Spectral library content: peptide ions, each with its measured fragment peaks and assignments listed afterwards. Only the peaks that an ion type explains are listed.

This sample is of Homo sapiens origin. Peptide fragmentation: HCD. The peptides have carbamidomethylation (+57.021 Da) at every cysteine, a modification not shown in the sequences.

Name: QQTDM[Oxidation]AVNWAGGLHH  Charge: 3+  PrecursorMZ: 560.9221
110.071	32	imm. H
129.066	4	internal-AG
156.076	37	y(1)
159.091	80	imm. W
186.086	5	internal-AGG
240.097	16	b(2)-NH3
257.123	5	b(2)
260.634	8	y(5)++
273.135	19	internal-NW-CO
275.124	32	y(2)-H2O
293.134	13	y(2)
301.129	4	internal-NW
364.116	4	internal-TDM[Oxidation]
365.193	23	internal-GGLH
435.152	5	internal-TDM[Oxidation]A
455.186	10	b(4)-H2O
456.173	9	b(4)-NH3
463.239	8	y(4)
473.195	4	b(4)
520.262	100	y(5)
591.298	68	y(6)
602.221	11	b(5)-H2O
603.209	24	b(5)-NH3
620.231	17	b(5)
673.259	27	b(6)-H2O
691.269	38	b(6)
772.327	13	b(7)-H2O
773.317	12	b(7)-NH3
777.376	24	y(7)
790.336	4	b(7)
886.371	18	b(8)-H2O
891.420	47	y(8)
904.374	16	b(8)
Certainty: 0.99

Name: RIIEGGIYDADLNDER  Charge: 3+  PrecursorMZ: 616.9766
136.076	100	imm. Y
143.118	7	internal-GI-CO
159.077	6	internal-EG-CO
171.113	3	internal-GI
175.119	17	y(1)
187.072	8	internal-EG
201.124	5	internal-DL-CO
229.119	3	internal-DL
251.103	6	internal-YD-CO
279.098	31	internal-YD
300.156	3	internal-IEG
302.099	5	internal-DAD
304.162	46	y(2)
350.135	4	internal-YDA
355.281	2	a(3)
383.276	5	b(3)
419.189	6	y(3)
465.163	5	internal-YDAD
512.319	11	b(4)
516.206	6	y(4)-NH3
533.232	29	y(4)
569.340	7	b(5)
598.368	7	a(6)
608.347	3	b(6)-H2O
609.332	3	b(6)-NH3
626.362	81	b(6)
646.316	45	y(5)
711.452	65	a(7)
721.435	3	b(7)-H2O
739.447	100	b(7)
744.319	3	y(6)-NH3
761.343	52	y(6)
815.355	3	y(7)-NH3
832.380	41	y(7)
874.518	7	a(8)
902.512	11	b(8)
929.393	6	y(8)-H2O
930.385	6	y(8)-NH3
947.406	52	y(8)
1017.538	26	b(9)
1092.460	2	y(9)-H2O
1093.453	3	y(9)-NH3
1110.472	19	y(9)
1203.602	16	b(11)
Certainty: 0.99

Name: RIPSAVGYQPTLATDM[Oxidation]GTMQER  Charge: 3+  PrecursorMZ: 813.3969
101.072	17	imm. Q
136.076	83	imm. Y
171.113	14	internal-AV
175.119	36	y(1)
181.098	28	internal-PT-H2O
193.098	15	internal-GY-CO
199.108	18	internal-PT
215.140	7	internal-TL
221.093	8	internal-GY
270.194	8	b(2)
292.129	12	internal-YQ
304.165	7	y(2)
341.208	10	b(7)++
349.153	7	internal-GYQ
383.230	6	internal-PTLA
422.740	9	b(8)++
432.222	8	y(3)
525.319	20	b(5)
563.256	13	y(4)
596.391	9	a(6)
624.384	32	b(6)
664.315	7	y(5)
681.405	70	b(7)
721.329	28	y(6)
733.839	7	y(13)++
804.367	28	y(7)-CH4SO
816.473	19	a(8)
844.470	44	b(8)
868.363	19	y(7)
919.396	19	y(8)-CH4SO
944.533	38	a(9)
972.529	100	b(9)
983.386	15	y(8)
1020.441	30	y(9)-CH4SO
1084.440	30	y(9)
1091.478	30	y(10)-CH4SO
1137.475	7	y(10)-H2O
1152.622	10	b(11)-H2O
1155.479	26	y(10)
1170.631	11	b(11)
1268.567	10	y(11)
1402.668	22	y(13)-CH4SO
1466.678	16	y(13)
Certainty: 0.99

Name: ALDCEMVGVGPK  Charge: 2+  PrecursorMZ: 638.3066
102.056	26	imm. E
129.102	53	y(1)-H2O
130.087	7	y(1)-NH3
133.043	22	imm. C(cam)
147.113	36	y(1)
157.134	100	a(2)
185.128	47	b(2)
244.165	13	y(2)
300.156	18	b(3)
301.186	52	y(3)
457.276	29	y(5)
556.343	22	y(6)
687.385	33	y(7)
816.425	32	y(8)
976.449	20	y(9)
1091.491	46	y(10)
Certainty: 0.99